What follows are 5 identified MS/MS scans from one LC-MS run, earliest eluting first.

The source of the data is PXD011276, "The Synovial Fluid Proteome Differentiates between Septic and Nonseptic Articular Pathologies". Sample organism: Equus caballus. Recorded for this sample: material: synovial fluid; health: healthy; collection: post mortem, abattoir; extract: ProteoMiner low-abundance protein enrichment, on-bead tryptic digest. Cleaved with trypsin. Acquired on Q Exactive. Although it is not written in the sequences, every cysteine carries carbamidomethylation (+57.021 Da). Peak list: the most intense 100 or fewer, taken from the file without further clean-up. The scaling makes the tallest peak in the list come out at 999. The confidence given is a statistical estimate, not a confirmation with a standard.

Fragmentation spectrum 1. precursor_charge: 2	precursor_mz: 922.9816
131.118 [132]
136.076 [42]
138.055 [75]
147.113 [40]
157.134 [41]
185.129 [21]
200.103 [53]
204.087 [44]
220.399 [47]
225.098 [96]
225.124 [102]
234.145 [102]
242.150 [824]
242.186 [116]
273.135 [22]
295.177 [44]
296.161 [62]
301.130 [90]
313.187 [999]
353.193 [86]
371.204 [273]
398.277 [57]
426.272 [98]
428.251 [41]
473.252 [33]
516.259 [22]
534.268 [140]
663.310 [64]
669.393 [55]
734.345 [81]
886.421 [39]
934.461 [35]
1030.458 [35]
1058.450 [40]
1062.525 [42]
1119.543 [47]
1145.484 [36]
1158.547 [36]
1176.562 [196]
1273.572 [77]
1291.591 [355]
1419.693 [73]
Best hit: LQALKDGGGASLAEYHSK - almost certain, 99%
Share of listed intensity explained: 90%; Protein match: Apolipoprotein A-I (APOA1, A0A9L0RR06)
Ions assigned: {"136.076": "imm. Y", "147.113": "y1", "157.134": "int AL-CO", "185.129": "int AL", "200.103": "int QA", "225.098": "int HS", "225.124": "b2-NH3", "234.145": "y2", "242.150": "b2", "242.186": "int LK", "273.135": "int YH-CO", "295.177": "b3-H2O", "296.161": "b3-NH3", "301.130": "int YH", "313.187": "b3", "353.193": "y3-H2O", "371.204": "y3", "398.277": "a4", "426.272": "b4", "428.251": "int ALKD", "516.259": "y4-H2O", "534.268": "y4", "663.310": "y5", "669.393": "b6", "734.345": "y6", "934.461": "y8", "1062.525": "y10", "1119.543": "y11", "1158.547": "y12-H2O", "1176.562": "y12", "1273.572": "y13-H2O", "1291.591": "y13", "1419.693": "y14"}

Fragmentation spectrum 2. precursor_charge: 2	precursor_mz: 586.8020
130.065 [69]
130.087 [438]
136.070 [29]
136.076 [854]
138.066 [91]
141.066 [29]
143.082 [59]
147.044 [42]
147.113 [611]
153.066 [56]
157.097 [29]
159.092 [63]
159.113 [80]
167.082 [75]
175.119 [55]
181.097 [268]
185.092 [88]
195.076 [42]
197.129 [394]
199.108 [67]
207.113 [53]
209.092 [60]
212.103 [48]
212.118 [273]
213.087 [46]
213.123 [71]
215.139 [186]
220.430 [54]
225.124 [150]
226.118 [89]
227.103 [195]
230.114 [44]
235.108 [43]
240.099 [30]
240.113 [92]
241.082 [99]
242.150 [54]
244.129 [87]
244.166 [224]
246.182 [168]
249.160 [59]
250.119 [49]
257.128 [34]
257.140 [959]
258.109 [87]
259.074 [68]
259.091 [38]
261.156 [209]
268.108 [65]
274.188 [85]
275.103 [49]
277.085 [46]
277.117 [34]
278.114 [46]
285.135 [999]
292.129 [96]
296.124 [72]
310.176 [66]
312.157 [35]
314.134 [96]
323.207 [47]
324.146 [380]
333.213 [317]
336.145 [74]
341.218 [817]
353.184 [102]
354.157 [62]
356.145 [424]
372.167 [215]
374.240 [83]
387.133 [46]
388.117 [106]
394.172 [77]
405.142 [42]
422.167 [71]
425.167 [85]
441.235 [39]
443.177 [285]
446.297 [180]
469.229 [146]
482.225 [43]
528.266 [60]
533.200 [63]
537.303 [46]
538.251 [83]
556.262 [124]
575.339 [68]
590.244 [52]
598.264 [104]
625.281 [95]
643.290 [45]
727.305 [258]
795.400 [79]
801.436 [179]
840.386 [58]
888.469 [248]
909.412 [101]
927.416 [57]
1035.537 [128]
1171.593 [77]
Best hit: HFSPEEISVK - almost certain, 99%
Share of listed intensity explained: 44%; Protein match: Heat shock protein beta-6 (HSPB6, A0A3Q2HPI8)
Ions assigned: {"130.087": "y1-NH3", "147.113": "y1", "246.182": "y2", "257.140": "a2", "285.135": "b2", "296.124": "int SPE-H2O", "314.134": "int SPE", "333.213": "y3", "354.157": "b3-H2O", "356.145": "int PEE", "372.167": "b3", "443.177": "int SPEE", "446.297": "y4", "469.229": "int PEEI", "556.262": "int PEEIS", "575.339": "y5", "598.264": "b5", "727.305": "b6", "801.436": "y7", "840.386": "b7", "888.469": "y8", "909.412": "b8-H2O", "927.416": "b8", "1035.537": "y9"}

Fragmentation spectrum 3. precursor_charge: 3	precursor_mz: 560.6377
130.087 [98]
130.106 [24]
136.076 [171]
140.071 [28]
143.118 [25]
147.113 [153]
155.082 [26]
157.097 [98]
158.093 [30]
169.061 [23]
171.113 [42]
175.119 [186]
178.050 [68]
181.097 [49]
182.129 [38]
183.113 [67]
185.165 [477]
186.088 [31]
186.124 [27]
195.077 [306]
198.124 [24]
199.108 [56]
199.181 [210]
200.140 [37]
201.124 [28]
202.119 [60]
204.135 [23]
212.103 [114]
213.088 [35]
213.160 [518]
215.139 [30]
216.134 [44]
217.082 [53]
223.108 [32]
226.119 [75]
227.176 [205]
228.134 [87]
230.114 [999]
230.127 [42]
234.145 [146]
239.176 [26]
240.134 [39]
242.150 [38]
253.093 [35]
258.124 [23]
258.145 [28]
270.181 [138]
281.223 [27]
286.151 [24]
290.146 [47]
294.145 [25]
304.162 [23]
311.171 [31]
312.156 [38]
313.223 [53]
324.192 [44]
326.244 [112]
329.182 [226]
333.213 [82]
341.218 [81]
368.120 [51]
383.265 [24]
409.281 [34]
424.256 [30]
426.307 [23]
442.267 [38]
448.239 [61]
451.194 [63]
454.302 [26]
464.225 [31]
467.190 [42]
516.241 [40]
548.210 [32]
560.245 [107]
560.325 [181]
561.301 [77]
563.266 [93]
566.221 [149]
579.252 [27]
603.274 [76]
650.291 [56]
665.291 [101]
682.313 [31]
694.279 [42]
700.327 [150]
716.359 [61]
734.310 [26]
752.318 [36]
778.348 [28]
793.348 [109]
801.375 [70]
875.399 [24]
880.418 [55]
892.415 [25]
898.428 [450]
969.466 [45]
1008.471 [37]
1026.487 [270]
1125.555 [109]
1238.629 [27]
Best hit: TQVLLVGAPTHDDVSK - almost certain, 99%
Share of listed intensity explained: 69%; Protein match: Phosphatidylinositol-glycan-specific phospholipase D (GPLD1, A0A3Q2LG05)
Ions assigned: {"130.087": "y1-NH3", "147.113": "y1", "157.097": "int VG", "171.113": "int PT-CO", "181.097": "int PT-H2O", "185.165": "int VL-CO", "199.108": "int PT", "199.181": "int LL-CO", "200.140": "int QV-CO", "202.119": "a2", "212.103": "b2-H2O", "213.088": "b2-NH3", "213.160": "int VL", "216.134": "y2-H2O", "226.119": "int GAP", "227.176": "int LL", "228.134": "int QV", "230.114": "b2", "234.145": "y2", "253.093": "int HD", "270.181": "int LVG", "311.171": "b3-H2O", "312.156": "b3-NH3", "326.244": "int VLL", "329.182": "b3", "333.213": "y3", "341.218": "int QVL", "368.120": "int HDD", "383.265": "int LLVG", "424.256": "b4-H2O", "442.267": "b4", "448.239": "y4", "451.194": "int PTHD", "454.302": "int QVLL", "467.190": "int HDDV", "563.266": "y5", "566.221": "int PTHDD", "665.291": "int PTHDDV", "682.313": "y6-H2O", "700.327": "y6", "801.375": "y7", "880.418": "y8-H2O", "898.428": "y8", "969.466": "y9", "1008.471": "y10-H2O", "1026.487": "y10", "1125.555": "y11", "1238.629": "y12"}

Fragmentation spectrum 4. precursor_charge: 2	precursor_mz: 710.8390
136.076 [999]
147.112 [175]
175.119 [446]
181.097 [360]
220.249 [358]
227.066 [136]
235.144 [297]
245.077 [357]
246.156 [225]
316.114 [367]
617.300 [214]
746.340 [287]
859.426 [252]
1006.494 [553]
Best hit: EDAVFLENEAQR - almost certain, 99%
Share of listed intensity explained: 52%; Protein match: Protein 4.2 (EPB42, F6ZDW1)
Ions assigned: {"175.119": "y1", "227.066": "b2-H2O", "245.077": "b2", "316.114": "b3", "617.300": "y5", "746.340": "y6", "859.426": "y7", "1006.494": "y8"}

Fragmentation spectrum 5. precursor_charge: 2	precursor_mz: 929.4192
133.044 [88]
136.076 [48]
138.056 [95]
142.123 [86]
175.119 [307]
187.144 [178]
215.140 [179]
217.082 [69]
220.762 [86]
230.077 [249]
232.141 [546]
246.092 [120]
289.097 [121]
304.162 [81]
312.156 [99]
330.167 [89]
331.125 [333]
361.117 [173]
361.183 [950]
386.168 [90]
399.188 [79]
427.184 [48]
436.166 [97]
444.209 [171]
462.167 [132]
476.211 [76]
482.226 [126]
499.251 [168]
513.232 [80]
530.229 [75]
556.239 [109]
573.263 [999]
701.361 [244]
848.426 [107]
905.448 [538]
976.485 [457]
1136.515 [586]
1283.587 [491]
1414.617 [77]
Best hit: ITDNMFCAGFKPDEGR - almost certain, 99%
Share of listed intensity explained: 88%; Protein match: Prothrombin (F2, F7BFJ1)
Ions assigned: {"133.044": "imm. C(cam)", "175.119": "y1", "187.144": "a2", "215.140": "b2", "217.082": "int TD", "230.077": "int DN", "232.141": "y2", "246.092": "int NM", "289.097": "int CAG", "312.156": "b3-H2O", "330.167": "b3", "331.125": "int TDN", "361.117": "int DNM", "361.183": "y3", "427.184": "b4-NH3", "436.166": "int FCAG", "444.209": "b4", "462.167": "int TDNM", "476.211": "y4", "556.239": "y5-NH3", "573.263": "y5", "701.361": "y6", "848.426": "y7", "905.448": "y8", "976.485": "y9", "1136.515": "y10", "1283.587": "y11", "1414.617": "y12"}